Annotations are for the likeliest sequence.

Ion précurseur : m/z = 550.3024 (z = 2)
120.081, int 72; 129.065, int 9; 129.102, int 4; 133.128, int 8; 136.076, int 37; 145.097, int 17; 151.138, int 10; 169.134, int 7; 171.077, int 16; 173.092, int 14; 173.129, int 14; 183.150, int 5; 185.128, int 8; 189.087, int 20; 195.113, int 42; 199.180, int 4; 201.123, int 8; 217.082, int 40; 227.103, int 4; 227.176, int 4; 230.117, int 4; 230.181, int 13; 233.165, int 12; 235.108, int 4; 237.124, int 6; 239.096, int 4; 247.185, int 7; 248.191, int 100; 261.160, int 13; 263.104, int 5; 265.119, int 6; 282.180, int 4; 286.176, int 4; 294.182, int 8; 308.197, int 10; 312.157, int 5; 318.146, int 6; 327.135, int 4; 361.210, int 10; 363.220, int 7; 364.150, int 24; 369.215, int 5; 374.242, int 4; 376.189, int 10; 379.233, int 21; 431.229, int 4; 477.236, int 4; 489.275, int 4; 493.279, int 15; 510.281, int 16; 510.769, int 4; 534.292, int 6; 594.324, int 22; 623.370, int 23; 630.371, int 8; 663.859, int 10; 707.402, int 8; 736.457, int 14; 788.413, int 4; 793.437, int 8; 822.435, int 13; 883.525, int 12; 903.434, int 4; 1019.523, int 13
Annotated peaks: y1 151.138; y2 248.191; y3 363.220; y4 510.281; y5 623.370; y6 736.457; y7 883.525; b2 217.082; b3 364.150; b4 477.236; y1-H2O 133.128; y2-H2O 230.181; a2 189.087; int. LI-CO 199.180; int. LI 227.176; int. FL-CO 233.165; int. DF-CO 235.108; int. FL 261.160; int. DF 263.104; int. FLI 374.242; int. DFL 376.189; imm F 120.081
Sequence: TDFLIFDPK(+4.03)
Confidence: confident
PTMs: a SILAC label on K9; Molecular formula: C53H74[2H]4N10O15; Calculated mass: 1098.5899 Da; Precursor error: +0.3 ppm; Share of listed intensity explained: 50%; Bonds covered: 7 of 8; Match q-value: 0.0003; Observed mass: 1098.590 Da; Stretches of unproven order: T1-D2

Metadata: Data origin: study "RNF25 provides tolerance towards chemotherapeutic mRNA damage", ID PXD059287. The biological source of the sample is Homo sapiens. Sample details: strain: HAP1; material: cells; dose: 5 µM; time: 4 hours; extract: diGly (ubiquitin remnant) peptide enrichment. Enzymatic digestion was performed using trypsin. Instrument = Q Exactive Plus; fragmentation = HCD.